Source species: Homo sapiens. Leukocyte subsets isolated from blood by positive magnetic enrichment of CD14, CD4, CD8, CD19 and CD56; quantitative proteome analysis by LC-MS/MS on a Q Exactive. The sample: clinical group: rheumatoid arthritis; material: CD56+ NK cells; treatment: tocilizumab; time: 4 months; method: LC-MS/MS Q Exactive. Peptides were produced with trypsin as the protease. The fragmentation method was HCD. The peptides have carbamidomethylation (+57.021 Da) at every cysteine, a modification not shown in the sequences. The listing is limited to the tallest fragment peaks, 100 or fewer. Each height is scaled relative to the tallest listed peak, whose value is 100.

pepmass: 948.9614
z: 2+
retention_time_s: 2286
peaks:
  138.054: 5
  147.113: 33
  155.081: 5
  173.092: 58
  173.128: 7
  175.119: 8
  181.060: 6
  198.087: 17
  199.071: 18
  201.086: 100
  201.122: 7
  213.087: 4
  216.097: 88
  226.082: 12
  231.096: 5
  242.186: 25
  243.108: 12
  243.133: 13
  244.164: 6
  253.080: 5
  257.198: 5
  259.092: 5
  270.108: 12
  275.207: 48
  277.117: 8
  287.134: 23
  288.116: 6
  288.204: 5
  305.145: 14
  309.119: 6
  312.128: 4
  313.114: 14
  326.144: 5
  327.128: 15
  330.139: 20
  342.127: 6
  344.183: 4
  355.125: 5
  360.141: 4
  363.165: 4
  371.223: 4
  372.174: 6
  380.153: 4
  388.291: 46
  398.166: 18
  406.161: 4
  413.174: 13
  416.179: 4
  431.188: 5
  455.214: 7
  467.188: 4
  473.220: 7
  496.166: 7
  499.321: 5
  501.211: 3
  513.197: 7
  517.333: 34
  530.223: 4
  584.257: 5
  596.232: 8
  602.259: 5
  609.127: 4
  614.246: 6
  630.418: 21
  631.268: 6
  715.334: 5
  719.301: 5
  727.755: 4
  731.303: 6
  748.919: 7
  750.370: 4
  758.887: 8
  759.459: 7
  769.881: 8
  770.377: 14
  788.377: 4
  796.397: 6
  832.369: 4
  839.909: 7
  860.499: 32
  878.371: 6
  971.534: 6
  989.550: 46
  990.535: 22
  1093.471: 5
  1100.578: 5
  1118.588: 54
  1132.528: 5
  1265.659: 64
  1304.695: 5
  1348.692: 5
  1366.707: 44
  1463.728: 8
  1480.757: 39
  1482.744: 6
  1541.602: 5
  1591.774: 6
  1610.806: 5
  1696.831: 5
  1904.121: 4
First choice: AESQNTFEETELELKK picked at isotope +1 (confidence 0.90)
Modified residues: none
Chemical formula: C81H130N20O32
Monoisotopic mass: 1894.9160 Da
Matched intensity: 73%
Bonds covered: 14 of 15
Protein match: WD repeat-containing protein 44 (WDR44, Q5JSH3)
Residues: 124-139
Observed mass: 1895.908 Da (M+1 peak)
Order not shown by the fragments: A1-E2
Matched peaks: 201.086 (b(2)) | 216.097 (int. SQ) | 1265.659 (y(10)) | 173.092 (a(2)) | 1118.588 (y(9)) | 275.207 (y(2)) | 989.550 (y(8)) | 388.291 (y(3)) | 1366.707 (y(11)) | 1480.757 (y(12)) | 517.333 (y(4)) | 147.113 (y(1)) | 860.499 (y(7)) | 242.186 (int. LK) | 630.418 (y(5)) | 330.139 (int. SQN) | 398.166 (b(4)-H2O) | 198.087 (int. SQ-H2O) | 243.133 (int. EL) | 270.108 (b(3)-H2O) | 243.108 (int. QN) | 1463.728 (y(12)-NH3) | 277.117 (int. FE) | 513.197 (b(5)-NH3) | 759.459 (y(6)) | 839.909 (y(14)-NH3^2) | 473.220 (int. ETEL) | 288.116 (b(3)) | 372.174 (int. ELE) | 971.534 (y(8)-H2O) | 342.127 (int. EET-H2O) | 631.268 (b(6)) | 614.246 (b(6)-NH3) | 796.397 (y(13)-NH3^2) | 1591.774 (y(13)-NH3) | 431.188 (int. SQNT) | 1100.578 (y(9)-H2O) | 259.092 (int. EE) | 1348.692 (y(11)-H2O) | 499.321 (y(4)-H2O) | 231.096 (int. ET) | 257.198 (y(2)-H2O) | 363.165 (int. NTF) | 312.128 (int. SQN-H2O) | 213.087 (int. ET-H2O) | 416.179 (b(4)) | 360.141 (int. EET) | 406.161 (int. FEE) | 344.183 (int. TEL) | 530.223 (b(5))